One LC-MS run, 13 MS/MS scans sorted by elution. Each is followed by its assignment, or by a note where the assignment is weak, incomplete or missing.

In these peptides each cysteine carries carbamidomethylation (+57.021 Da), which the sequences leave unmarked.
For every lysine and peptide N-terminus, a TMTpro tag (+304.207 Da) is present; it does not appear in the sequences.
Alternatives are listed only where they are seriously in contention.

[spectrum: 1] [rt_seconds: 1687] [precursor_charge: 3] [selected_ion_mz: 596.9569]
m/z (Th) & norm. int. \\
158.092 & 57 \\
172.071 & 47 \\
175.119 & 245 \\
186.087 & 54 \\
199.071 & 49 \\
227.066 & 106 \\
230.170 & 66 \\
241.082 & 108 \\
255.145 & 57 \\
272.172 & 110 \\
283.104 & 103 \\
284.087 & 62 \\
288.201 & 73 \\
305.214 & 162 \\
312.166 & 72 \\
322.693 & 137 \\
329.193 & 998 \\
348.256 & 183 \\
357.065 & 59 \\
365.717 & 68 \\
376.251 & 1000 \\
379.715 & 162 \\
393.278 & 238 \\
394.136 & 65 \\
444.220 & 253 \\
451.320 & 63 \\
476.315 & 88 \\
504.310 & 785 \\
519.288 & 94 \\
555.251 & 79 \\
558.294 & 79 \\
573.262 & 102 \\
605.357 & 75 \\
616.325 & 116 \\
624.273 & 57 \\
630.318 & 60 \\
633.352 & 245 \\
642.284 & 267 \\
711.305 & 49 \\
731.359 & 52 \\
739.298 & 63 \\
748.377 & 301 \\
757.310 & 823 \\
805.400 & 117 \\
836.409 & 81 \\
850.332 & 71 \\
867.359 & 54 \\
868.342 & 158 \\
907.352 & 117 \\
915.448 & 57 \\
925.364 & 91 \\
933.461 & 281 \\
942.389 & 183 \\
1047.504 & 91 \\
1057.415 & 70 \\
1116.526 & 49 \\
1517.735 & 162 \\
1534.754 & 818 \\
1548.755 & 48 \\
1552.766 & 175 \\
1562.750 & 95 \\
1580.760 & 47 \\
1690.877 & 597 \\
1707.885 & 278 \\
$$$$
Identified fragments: 175.119 y_1 | 519.288 y_5 | 836.409 y_8 | 933.461 y_9 | 1047.504 y_10 | 158.092 y_1-NH3 | 630.318 y_6-H2O | 915.448 y_9-H2O | 1116.526 y_11-H3PO4 | 322.693 b_3-H3PO4^2 | 379.715 b_4-H3PO4^2 | 305.214 whole tag
Interpretation: RNS[Phospho]NPSTESVSAR
Conf.: good, 90%
Not ruled out: -
Precursor mass error: +0.0 ppm
Matched intensity: 13%
Backbone bonds with an ion: 5 of 12
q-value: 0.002

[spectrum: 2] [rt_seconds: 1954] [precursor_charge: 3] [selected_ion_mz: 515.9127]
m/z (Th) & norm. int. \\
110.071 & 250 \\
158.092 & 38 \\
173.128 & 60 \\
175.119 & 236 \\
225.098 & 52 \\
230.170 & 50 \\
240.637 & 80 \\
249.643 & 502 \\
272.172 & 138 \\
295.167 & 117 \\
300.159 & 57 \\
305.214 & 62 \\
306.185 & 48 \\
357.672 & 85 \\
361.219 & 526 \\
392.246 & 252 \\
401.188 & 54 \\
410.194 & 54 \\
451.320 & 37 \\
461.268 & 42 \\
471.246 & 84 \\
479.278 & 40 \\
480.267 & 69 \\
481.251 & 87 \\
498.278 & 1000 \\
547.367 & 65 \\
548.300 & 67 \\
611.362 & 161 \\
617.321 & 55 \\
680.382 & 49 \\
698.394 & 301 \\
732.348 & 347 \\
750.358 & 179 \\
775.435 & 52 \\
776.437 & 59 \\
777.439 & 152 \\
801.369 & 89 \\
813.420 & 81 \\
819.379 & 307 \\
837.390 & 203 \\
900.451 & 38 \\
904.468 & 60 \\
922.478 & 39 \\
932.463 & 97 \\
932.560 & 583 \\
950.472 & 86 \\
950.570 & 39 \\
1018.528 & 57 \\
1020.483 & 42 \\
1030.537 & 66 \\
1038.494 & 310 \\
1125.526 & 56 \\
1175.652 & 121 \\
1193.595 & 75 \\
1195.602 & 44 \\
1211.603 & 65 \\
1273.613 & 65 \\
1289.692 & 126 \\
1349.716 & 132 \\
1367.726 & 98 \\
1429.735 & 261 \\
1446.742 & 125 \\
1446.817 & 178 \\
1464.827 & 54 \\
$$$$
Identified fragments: 175.119 y_1 | 361.219 y_3 | 498.278 y_4 | 249.643 y_4^2 | 611.362 y_5 | 306.185 y_5^2 | 698.394 y_6 | 813.420 y_7 | 900.451 y_8 | 392.246 b_1 | 479.278 b_2 | 158.092 y_1-NH3 | 480.267 y_4-H2O | 481.251 y_4-NH3 | 240.637 y_4-H2O^2 | 680.382 y_6-H2O | 461.268 b_2-H2O | 548.300 b_3-H3PO4 | 750.358 b_5-H3PO4 | 837.390 b_6-H3PO4 | 950.472 b_7-H3PO4 | 225.098 internal HS | 110.071 imm H | 305.214 whole tag
Interpretation: SSS[Phospho]SDSIHSVR
Conf.: good, 85%
Not ruled out: SSSS[Phospho]DSIHSVR [speculative, 10%]; SS[Phospho]SSDSIHSVR [speculative, 5%]
The peaks do not settle the modification site.
Precursor mass error: +0.4 ppm
Matched intensity: 49%
Backbone bonds with an ion: 9 of 10
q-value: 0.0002

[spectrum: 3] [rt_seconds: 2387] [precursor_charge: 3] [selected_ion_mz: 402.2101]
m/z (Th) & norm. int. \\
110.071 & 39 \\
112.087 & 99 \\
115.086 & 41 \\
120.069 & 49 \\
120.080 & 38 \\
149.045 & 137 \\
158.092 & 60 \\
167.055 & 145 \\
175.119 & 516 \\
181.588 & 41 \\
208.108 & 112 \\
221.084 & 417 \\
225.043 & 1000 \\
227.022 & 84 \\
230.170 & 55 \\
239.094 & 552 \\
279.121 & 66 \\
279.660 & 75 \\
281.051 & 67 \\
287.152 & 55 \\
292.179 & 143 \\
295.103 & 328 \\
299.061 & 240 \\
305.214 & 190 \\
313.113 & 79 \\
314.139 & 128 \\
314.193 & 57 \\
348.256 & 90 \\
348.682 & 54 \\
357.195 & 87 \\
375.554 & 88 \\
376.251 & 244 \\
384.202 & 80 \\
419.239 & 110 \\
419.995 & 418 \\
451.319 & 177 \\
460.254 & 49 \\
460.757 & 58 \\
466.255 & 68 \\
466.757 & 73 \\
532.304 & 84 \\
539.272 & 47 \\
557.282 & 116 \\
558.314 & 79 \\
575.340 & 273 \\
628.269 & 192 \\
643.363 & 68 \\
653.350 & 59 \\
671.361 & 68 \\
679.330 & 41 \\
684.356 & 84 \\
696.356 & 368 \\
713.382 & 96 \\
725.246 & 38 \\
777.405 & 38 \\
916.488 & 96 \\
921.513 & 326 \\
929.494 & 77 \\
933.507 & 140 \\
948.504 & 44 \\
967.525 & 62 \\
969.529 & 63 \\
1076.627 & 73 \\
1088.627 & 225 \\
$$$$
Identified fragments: 175.119 y_1 | 575.340 y_4 | 376.251 b_1 | 158.092 y_1-NH3 | 314.193 y_2-NH3 | 558.314 y_4-NH3 | 279.660 y_4-NH3^2 | 532.304 b_3-H3PO4 | 348.256 a_1 | 112.087 imm R-NH3 | 120.080 imm F | 305.214 whole tag
Interpretation: ASS[Phospho]PFRR
Conf.: fair, 70%
Not ruled out: AS[Phospho]SPFRR [speculative, 25%]
The peaks do not settle the modification site.

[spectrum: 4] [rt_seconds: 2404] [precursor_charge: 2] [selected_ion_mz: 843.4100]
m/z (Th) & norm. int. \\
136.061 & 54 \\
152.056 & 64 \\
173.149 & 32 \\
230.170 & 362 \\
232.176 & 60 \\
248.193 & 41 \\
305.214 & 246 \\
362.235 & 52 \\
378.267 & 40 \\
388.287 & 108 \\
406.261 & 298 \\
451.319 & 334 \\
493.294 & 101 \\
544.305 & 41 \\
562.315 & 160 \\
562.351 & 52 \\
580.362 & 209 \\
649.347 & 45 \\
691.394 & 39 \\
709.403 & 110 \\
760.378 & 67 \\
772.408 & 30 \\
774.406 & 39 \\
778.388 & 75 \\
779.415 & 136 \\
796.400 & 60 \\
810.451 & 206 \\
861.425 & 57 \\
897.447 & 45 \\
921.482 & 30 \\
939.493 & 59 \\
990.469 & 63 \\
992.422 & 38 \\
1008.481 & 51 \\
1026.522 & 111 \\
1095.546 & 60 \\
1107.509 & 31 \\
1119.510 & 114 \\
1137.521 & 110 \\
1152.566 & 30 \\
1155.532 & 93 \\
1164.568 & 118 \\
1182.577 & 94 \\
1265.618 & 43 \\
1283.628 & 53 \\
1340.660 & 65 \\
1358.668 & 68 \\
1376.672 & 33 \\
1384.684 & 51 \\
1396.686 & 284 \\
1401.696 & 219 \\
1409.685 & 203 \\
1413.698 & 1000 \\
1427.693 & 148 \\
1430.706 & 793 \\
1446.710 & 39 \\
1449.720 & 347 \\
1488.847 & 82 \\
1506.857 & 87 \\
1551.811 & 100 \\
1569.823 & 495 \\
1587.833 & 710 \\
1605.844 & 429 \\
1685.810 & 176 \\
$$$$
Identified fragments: 451.319 y_1 | 580.362 y_2 | 709.403 y_3 | 810.451 y_4 | 939.493 y_5 | 1026.522 y_6 | 406.261 b_1 | 493.294 b_2 | 562.351 y_2-H2O | 691.394 y_3-H2O | 921.482 y_5-H2O | 1095.546 y_7-H3PO4 | 1182.577 y_8-H3PO4 | 562.315 b_3-H3PO4 | 649.347 b_4-H3PO4 | 778.388 b_5-H3PO4 | 1008.481 b_7-H3PO4 | 1137.521 b_8-H3PO4 | 378.267 a_1 | 1685.810 precursor | 305.214 whole tag
Interpretation: TSS[Phospho]SETEEK
Conf.: good, 95%
Not ruled out: -
Precursor mass error: +0.0 ppm
Matched intensity: 27%
Backbone bonds with an ion: 8 of 8
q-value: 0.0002

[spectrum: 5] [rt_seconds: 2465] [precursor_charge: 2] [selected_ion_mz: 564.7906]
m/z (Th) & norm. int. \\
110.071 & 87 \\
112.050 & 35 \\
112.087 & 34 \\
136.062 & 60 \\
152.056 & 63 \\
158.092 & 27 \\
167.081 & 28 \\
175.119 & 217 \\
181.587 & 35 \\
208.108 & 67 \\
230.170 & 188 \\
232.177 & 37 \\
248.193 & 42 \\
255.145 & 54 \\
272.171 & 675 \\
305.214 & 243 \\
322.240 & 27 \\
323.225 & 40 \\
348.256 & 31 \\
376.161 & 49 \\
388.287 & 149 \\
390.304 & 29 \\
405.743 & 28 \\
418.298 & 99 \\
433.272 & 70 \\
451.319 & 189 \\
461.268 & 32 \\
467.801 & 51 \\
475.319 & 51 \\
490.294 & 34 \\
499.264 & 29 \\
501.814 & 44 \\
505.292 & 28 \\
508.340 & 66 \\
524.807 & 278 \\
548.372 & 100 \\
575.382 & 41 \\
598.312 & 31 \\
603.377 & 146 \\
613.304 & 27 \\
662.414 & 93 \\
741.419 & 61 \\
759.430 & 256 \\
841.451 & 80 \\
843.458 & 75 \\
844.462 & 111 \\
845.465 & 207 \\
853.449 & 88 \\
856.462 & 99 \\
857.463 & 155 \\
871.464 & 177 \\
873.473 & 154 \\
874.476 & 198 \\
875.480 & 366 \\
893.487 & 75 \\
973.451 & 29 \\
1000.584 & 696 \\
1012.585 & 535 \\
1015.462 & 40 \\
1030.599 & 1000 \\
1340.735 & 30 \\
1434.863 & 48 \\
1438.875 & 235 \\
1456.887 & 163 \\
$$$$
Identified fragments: 175.119 y_1 | 272.171 y_2 | 418.298 b_1 | 475.319 b_2 | 603.377 b_3 | 158.092 y_1-NH3 | 255.145 y_2-NH3 | 613.304 y_6-H3PO4 | 759.430 b_5-H3PO4 | 390.304 a_1 | 575.382 a_3 | 112.087 imm R-NH3 | 305.214 whole tag
Interpretation: LGQSS[Phospho]PR
Conf.: good, 95%
Not ruled out: -
Precursor mass error: +0.5 ppm
Matched intensity: 22%
Backbone bonds with an ion: 5 of 6
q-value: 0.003

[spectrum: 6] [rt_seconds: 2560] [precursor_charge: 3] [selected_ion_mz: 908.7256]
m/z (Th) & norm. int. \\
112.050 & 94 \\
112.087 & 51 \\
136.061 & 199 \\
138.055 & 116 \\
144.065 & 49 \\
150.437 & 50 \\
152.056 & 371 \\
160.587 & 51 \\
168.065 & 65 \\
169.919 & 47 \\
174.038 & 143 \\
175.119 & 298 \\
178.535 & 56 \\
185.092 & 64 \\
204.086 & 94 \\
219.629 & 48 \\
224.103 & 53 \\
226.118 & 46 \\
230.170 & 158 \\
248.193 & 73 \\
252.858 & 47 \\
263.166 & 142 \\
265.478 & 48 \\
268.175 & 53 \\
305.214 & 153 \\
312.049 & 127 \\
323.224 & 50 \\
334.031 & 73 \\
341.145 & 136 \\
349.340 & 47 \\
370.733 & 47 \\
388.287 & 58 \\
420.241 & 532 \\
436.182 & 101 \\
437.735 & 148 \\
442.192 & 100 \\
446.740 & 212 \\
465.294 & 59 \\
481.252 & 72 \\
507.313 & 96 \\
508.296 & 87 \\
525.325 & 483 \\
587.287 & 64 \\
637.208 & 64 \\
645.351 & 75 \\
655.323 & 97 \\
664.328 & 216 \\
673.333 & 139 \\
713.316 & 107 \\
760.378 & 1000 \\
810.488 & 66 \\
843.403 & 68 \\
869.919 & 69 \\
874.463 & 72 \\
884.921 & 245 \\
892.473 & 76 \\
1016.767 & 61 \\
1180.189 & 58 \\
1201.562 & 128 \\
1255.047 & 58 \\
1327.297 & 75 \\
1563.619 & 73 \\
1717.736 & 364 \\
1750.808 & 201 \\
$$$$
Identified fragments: 175.119 y_1 | 525.325 y_4 | 263.166 y_4^2 | 420.241 b_1 | 645.351 b_3 | 760.378 b_4 | 1201.562 b_8 | 507.313 y_4-H2O | 508.296 y_4-NH3 | 892.473 y_9-H3PO4 | 446.740 y_9-H3PO4^2 | 713.316 y_14-H3PO4^2 | 341.145 internal PQD | 442.192 internal PSQE | 112.087 imm R-NH3 | 305.214 whole tag
Interpretation: DPQDPSQEPGPDS[Phospho]PGGSS[Phospho]PPRR
Conf.: good, 85%
Not ruled out: -
Precursor mass error: -0.0 ppm
Matched intensity: 44%
Backbone bonds with an ion: 6 of 21

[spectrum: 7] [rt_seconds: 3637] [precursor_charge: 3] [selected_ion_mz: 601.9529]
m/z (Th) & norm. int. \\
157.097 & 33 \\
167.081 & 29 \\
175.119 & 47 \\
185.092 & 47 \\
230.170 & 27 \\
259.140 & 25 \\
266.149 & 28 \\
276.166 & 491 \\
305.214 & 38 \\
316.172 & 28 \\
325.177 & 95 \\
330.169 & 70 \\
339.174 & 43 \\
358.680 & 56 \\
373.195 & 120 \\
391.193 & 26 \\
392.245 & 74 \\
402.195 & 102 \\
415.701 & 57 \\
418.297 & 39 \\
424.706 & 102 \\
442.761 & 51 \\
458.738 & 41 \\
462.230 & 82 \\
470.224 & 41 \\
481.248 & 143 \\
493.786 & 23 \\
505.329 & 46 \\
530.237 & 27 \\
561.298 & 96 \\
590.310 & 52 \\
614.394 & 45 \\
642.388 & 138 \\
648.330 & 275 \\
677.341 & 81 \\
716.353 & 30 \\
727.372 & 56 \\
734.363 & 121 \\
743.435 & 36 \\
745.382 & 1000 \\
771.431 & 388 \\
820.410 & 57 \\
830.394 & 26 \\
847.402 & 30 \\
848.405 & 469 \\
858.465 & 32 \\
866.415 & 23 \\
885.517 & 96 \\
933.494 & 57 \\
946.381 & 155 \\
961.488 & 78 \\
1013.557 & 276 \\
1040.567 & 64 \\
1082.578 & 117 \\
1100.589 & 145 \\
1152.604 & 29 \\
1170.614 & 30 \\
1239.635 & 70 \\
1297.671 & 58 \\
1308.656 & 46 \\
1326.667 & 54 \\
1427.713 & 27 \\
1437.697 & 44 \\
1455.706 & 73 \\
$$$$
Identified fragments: 175.119 y_1 | 276.166 y_2 | 391.193 y_3 | 462.230 y_4 | 561.298 y_5 | 648.330 y_6 | 745.382 y_7 | 373.195 y_7^2 | 858.465 y_8 | 392.245 b_1 | 946.381 b_6 | 259.140 y_2-NH3 | 727.372 y_7-H2O | 590.310 b_3-H3PO4 | 677.341 b_4-H3PO4 | 734.363 b_5-H3PO4 | 848.405 b_6-H3PO4 | 961.488 b_7-H3PO4 | 157.097 internal PS-CO | 167.081 internal PS-H2O | 185.092 internal PS | 470.224 internal PSVAD | 305.214 whole tag
Interpretation: SES[Phospho]SGNLPSVADTR
Conf.: fair, 70%
Not ruled out: SESS[Phospho]GNLPSVADTR [speculative, 25%]
The peaks do not settle the modification site.

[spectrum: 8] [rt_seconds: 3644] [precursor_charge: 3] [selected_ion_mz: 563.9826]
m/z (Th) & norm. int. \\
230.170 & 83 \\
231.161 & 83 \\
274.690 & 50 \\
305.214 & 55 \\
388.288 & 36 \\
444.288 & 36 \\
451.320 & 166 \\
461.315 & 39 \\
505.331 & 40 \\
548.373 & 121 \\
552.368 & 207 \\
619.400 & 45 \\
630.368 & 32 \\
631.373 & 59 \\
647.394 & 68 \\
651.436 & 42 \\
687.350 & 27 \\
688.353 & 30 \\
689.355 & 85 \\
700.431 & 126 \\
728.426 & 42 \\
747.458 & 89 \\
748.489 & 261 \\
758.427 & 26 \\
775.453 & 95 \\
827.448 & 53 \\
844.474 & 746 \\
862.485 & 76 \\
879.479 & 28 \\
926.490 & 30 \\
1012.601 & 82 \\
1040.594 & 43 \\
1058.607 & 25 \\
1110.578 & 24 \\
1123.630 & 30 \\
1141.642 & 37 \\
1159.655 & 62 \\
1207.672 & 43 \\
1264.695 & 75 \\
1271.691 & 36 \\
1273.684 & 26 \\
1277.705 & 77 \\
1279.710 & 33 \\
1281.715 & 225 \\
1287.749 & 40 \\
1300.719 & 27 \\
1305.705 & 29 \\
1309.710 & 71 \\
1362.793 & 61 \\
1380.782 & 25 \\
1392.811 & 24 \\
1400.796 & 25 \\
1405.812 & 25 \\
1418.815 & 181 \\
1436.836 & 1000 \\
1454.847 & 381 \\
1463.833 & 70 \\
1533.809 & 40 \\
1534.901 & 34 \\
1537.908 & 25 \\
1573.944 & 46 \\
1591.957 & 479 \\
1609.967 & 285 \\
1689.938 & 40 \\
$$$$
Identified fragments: 451.320 y_1 | 552.368 y_2 | 651.436 y_3 | 748.489 y_4 | 461.315 b_1 | 231.161 b_1^2 | 647.394 b_2 | 775.453 b_3 | 630.368 b_2-NH3 | 758.427 b_3-NH3 | 844.474 b_4-H3PO4 | 1040.594 b_6-H3PO4 | 1141.642 b_7-H3PO4 | 619.400 a_2 | 747.458 a_3 | 1689.938 precursor | 305.214 whole tag
Interpretation: RWQS[Phospho]PVTK
Conf.: firm, 99%
Not ruled out: -
Precursor mass error: -0.0 ppm
Matched intensity: 31%
Backbone bonds with an ion: 7 of 7
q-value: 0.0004

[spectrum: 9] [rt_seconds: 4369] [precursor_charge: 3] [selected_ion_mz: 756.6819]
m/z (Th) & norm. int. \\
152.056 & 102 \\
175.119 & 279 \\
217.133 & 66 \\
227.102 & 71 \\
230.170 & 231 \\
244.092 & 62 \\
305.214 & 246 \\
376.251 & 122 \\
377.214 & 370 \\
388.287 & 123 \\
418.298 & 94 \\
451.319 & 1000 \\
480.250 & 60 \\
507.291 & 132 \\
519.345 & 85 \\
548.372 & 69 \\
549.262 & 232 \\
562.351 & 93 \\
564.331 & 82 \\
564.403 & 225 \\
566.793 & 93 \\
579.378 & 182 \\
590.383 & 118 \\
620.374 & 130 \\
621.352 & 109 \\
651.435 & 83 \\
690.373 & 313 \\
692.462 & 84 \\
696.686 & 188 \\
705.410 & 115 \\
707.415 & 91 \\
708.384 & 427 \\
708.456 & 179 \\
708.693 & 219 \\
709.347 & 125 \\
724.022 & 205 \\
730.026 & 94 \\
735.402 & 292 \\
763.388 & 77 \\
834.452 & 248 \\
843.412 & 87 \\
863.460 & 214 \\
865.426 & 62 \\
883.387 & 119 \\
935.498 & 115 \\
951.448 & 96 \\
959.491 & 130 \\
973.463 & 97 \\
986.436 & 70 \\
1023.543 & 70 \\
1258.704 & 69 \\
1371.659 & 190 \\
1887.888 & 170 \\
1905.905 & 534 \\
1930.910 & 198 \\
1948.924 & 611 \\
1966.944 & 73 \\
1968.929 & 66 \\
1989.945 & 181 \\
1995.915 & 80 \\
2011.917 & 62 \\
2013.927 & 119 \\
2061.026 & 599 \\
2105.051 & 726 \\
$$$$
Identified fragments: 175.119 y_1 | 377.214 y_3 | 549.262 y_5 | 376.251 b_1 | 507.291 b_2 | 620.374 b_3 | 735.402 b_4 | 863.460 b_5 | 724.022 precursor-H3PO4^3 | 305.214 whole tag
Interpretation: AMLDQLM[Oxidation]GTS[Phospho]RDGDTTR
Conf.: fair, 70%
Not ruled out: AMLDQLM[Oxidation]GT[Phospho]SRDGDTTR [speculative, 30%]
The peaks do not settle the modification site.

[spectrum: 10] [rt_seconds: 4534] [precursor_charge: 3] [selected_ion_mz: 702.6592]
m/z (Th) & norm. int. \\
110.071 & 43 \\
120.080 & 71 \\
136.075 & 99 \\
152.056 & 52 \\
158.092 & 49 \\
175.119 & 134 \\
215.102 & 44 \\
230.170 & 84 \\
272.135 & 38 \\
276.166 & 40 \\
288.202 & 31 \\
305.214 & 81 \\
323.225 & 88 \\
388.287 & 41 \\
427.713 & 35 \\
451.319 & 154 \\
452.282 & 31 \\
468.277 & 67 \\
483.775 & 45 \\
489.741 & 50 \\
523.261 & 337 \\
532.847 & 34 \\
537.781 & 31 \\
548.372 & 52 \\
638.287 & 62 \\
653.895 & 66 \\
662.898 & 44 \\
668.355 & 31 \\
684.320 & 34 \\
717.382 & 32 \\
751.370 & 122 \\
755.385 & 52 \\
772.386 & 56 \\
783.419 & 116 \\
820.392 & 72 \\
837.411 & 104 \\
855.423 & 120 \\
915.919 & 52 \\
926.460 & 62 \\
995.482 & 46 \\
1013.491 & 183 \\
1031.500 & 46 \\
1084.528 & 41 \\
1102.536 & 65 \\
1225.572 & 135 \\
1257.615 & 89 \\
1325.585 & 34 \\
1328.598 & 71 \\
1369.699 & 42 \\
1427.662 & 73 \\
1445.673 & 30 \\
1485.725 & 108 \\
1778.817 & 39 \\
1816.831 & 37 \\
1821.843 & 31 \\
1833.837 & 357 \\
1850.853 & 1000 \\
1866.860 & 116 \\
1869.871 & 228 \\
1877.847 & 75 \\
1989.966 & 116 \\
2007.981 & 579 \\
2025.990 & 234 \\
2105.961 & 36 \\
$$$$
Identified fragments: 175.119 y_1 | 523.261 y_5 | 638.287 y_6 | 751.370 y_7 | 452.282 b_1 | 668.355 b_3 | 755.385 b_4 | 537.781 b_6^2 | 158.092 y_1-NH3 | 272.135 y_3-NH3 | 820.392 y_8-H3PO4 | 1427.662 y_13-H3PO4 | 1257.615 b_8-H3PO4 | 1485.725 b_10-H3PO4 | 2105.961 precursor | 120.080 imm F | 136.075 imm Y | 305.214 whole tag
Interpretation: FESSYRNS[Phospho]LDSFGGR
Conf.: firm, 99%
Not ruled out: -
Precursor mass error: +0.8 ppm
Matched intensity: 23%
Backbone bonds with an ion: 8 of 14
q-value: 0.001

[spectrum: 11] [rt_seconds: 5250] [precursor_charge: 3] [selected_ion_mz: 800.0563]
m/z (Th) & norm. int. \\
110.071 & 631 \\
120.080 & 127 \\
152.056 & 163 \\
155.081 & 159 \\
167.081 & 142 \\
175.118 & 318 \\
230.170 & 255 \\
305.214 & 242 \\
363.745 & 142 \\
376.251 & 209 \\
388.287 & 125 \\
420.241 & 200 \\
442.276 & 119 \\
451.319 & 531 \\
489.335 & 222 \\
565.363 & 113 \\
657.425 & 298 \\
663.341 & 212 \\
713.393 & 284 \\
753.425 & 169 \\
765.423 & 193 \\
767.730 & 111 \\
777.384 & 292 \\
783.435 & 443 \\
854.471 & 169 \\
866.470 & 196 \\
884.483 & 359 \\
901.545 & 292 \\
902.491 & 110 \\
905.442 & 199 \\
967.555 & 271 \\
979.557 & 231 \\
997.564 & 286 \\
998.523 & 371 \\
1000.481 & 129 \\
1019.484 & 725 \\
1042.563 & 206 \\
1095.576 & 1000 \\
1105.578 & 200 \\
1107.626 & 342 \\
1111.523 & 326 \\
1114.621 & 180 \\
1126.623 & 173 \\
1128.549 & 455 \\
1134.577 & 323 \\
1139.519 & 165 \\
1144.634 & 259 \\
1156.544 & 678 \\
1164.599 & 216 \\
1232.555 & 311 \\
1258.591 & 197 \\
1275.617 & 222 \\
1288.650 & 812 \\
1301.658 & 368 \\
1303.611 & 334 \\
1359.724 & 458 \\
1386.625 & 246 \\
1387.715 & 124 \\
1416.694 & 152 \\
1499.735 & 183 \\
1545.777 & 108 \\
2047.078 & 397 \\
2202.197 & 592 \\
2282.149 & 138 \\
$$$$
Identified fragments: 175.118 y_1 | 420.241 b_1 | 663.341 b_3 | 777.384 b_4 | 905.442 b_5 | 1019.484 b_6 | 1156.544 b_7 | 1303.611 b_8 | 1416.694 b_9 | 783.435 y_7-H3PO4 | 884.483 y_8-H3PO4 | 997.564 y_9-H3PO4 | 1144.634 y_10-H3PO4 | 1139.519 b_7-NH3 | 1499.735 b_10-H2O | 1128.549 a_7 | 1275.617 a_8 | 110.071 imm H | 120.080 imm F | 305.214 whole tag
Interpretation: DGWNQNHFITPVS[Phospho]TLER
Conf.: fair, 65%
Not ruled out: DGWNQNHFITPVST[Phospho]LER [speculative, 30%]
The peaks do not settle the modification site.

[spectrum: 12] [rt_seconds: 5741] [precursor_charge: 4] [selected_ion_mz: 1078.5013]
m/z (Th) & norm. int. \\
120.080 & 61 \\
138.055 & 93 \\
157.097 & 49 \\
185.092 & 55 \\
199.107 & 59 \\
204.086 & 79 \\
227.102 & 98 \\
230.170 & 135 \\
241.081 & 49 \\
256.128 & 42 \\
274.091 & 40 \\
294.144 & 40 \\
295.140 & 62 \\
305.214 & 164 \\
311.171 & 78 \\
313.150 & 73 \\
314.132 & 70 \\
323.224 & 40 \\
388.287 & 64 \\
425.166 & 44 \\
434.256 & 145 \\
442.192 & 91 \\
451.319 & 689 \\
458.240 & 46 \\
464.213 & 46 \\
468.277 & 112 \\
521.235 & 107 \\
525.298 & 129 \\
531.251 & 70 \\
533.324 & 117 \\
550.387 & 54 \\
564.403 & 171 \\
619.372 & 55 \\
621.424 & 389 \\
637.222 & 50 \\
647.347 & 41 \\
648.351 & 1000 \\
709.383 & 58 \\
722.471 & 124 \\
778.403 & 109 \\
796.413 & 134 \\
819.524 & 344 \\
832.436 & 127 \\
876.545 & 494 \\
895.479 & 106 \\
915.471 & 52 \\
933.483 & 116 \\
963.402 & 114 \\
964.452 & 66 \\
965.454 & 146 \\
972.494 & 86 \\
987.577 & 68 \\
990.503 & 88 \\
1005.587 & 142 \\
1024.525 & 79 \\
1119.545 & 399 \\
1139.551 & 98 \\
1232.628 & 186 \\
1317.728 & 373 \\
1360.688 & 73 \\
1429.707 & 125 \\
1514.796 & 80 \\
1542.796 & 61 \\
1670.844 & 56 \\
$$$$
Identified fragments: 451.319 y_1 | 564.403 y_2 | 621.424 y_3 | 722.471 y_4 | 819.524 y_5 | 876.545 y_6 | 1005.587 y_7 | 1317.728 y_10 | 434.256 b_1 | 533.324 b_2 | 648.351 b_3 | 832.436 b_5 | 933.483 b_6 | 990.503 b_7 | 1119.545 b_8 | 1232.628 b_9 | 1360.688 b_10 | 987.577 y_7-H2O | 915.471 b_6-H2O | 972.494 b_7-H2O | 1429.707 b_11-H3PO4 | 1542.796 b_12-H3PO4 | 1670.844 b_13-H3PO4 | 157.097 internal PS-CO | 185.092 internal PS | 199.107 internal PT | 227.102 internal PE | 256.128 internal GPT | 295.140 internal PSQ-H2O | 313.150 internal PSQ | 442.192 internal PSQE | 305.214 whole tag
Interpretation: EVDPSTGELQS[Phospho]LQM[Oxidation]PES[Phospho]EGPSSLDPSQEGPTGLK
Conf.: speculative, 25%
Not ruled out: EVDPSTGELQS[Phospho]LQM[Oxidation]PESEGPS[Phospho]SLDPSQEGPTGLK [speculative, 20%]; EVDPSTGELQS[Phospho]LQM[Oxidation]PESEGPSS[Phospho]LDPSQEGPTGLK [speculative, 20%]; EVDPSTGELQSLQM[Oxidation]PESEGPS[Phospho]S[Phospho]LDPSQEGPTGLK [speculative, 10%]
The peaks do not settle the modification site.

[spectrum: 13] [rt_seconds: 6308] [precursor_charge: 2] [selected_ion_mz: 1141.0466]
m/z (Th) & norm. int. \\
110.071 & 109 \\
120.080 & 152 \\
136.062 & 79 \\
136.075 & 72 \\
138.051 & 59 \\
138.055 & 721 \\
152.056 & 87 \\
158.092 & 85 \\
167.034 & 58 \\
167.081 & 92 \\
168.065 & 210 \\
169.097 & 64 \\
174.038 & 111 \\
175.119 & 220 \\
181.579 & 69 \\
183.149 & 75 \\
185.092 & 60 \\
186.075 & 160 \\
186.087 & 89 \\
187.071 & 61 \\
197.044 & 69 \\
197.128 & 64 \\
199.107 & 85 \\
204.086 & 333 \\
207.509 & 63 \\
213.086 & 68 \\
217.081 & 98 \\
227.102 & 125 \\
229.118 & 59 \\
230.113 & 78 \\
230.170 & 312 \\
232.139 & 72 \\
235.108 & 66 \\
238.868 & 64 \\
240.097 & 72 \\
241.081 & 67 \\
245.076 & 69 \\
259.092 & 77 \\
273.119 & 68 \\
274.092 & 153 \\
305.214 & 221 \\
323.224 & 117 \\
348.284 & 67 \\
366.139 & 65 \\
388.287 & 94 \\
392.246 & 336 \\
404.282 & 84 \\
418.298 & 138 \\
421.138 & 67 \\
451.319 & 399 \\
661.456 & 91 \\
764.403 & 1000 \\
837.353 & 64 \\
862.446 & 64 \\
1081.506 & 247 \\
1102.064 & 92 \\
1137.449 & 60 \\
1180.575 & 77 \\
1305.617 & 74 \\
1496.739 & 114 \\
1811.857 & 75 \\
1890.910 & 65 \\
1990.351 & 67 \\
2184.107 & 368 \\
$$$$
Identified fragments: 175.119 y_1 | 232.139 y_2 | 764.403 y_7 | 1081.506 y_10 | 1180.575 y_11 | 392.246 b_1 | 158.092 y_1-NH3 | 273.119 internal SGQ | 120.080 imm F | 305.214 whole tag
Interpretation: SVS[Phospho]ENSLVAMDFSGQIGR
Conf.: tentative, 55%
Not ruled out: SVSENS[Phospho]LVAMDFSGQIGR [speculative, 35%]
The peaks do not settle the modification site.

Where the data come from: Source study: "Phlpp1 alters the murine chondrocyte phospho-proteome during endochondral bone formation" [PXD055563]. Sample organism: Mus musculus. Sample conditions: material: chondrocytes; extract: phosphopeptide enriched (Fe-NTA); fraction: 08. Protease used: trypsin. The data come from Orbitrap Fusion Lumos.